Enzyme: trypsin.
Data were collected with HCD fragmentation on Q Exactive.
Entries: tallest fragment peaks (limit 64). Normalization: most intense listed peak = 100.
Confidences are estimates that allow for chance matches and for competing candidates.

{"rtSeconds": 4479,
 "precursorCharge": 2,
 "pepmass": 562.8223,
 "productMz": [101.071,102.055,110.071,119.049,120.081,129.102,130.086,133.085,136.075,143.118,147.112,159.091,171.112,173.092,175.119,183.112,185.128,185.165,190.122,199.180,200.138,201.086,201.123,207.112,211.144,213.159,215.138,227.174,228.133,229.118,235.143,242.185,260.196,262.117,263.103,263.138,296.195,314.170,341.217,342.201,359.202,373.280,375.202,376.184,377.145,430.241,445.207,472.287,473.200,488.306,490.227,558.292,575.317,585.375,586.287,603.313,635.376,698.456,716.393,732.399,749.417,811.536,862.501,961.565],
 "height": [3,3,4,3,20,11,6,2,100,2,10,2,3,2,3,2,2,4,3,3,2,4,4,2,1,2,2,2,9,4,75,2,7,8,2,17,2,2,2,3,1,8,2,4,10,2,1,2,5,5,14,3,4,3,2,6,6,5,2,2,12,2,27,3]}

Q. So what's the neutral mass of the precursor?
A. 1123.630 Da. Working: subtract the proton mass 1.00728 from the m/z, then multiply by 2.

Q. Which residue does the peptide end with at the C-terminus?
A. That is lysine (K).

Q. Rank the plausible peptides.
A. YVLNFDLLK
Match confidence: secure

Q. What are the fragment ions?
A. 120.08 -> imm. F; 129.10 -> y1-H2O; 130.09 -> y1-NH3; 136.08 -> imm. Y; 147.11 -> y1; 185.17 -> VL-CO internal; 199.18 -> LL-CO internal; 200.14 -> LN-CO internal; 201.12 -> DL-CO internal; 213.16 -> VL internal; 227.17 -> LL internal; 228.13 -> LN internal; 229.12 -> DL internal; 235.14 -> a2; 242.19 -> y2-H2O; 260.20 -> y2; 262.12 -> NF internal; 263.10 -> FD internal; 263.14 -> b2; 342.20 -> DLL internal; 373.28 -> y3; 375.20 -> LNF internal; 376.18 -> FDL internal; 377.15 -> NFD internal; 472.29 -> y8-H2O++; 488.31 -> y4; 490.23 -> LNFD internal; 635.38 -> y5; 749.42 -> y6; 862.50 -> y7; 961.57 -> y8

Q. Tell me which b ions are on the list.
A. b2.

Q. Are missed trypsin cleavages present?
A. The peptide contains none.

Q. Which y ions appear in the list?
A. y1, y2, y3, y4, y5, y6, y7 and y8.